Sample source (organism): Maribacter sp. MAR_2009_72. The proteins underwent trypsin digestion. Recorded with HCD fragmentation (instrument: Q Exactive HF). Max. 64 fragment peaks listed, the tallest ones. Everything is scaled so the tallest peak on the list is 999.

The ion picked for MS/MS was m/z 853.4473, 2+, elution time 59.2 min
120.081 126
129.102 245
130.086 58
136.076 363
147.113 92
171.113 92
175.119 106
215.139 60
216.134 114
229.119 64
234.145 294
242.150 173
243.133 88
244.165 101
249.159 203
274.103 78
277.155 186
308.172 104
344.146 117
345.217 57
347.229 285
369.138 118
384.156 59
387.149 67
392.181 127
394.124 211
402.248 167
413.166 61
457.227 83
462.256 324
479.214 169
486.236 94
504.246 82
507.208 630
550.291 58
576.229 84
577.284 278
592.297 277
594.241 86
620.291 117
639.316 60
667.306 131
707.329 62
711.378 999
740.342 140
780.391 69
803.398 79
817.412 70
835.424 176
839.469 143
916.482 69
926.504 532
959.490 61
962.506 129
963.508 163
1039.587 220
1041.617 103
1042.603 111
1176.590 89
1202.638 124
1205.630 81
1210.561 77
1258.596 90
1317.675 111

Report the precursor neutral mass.
1704.880 Da = 2 × (m/z − 1.00728).

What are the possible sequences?
LGAFDYISKPPDLNR
Match confidence: very high

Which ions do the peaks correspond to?
711.378 is y6; 926.504 is y8; 136.076 is imm. Y; 1039.587 is y9; 242.150 is b3; 479.214 is DYIS internal; 402.248 is y3; 839.469 is y7; 667.306 is b6; 392.181 is DYI internal; 120.081 is imm. F; 1202.638 is y10; 1317.675 is y11; 175.119 is y1; 486.236 is b5-H2O; 171.113 is b2; 504.246 is b5; 780.391 is b7; 639.316 is a6

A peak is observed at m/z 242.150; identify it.
Peak m/z 242.150 -> b3: the first 3 residues (LGA), charge 1+.

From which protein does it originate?
DNA-binding transcriptional response regulator, NtrC family, contains REC, AAA-type ATPase, and a Fis-type DNA-binding domains (SAMN05192540_2201, A0A1H4P9S4, Maribacter dokdonensis), residues 96 to 110; the same sequence is also encoded elsewhere (other genes: 3).

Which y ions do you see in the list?
y1, y3, y6, y7, y8, y9, y10 and y11.

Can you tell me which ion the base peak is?
That peak, m/z 711.378, is y6: the last 6 residues (PPDLNR), charge 1+.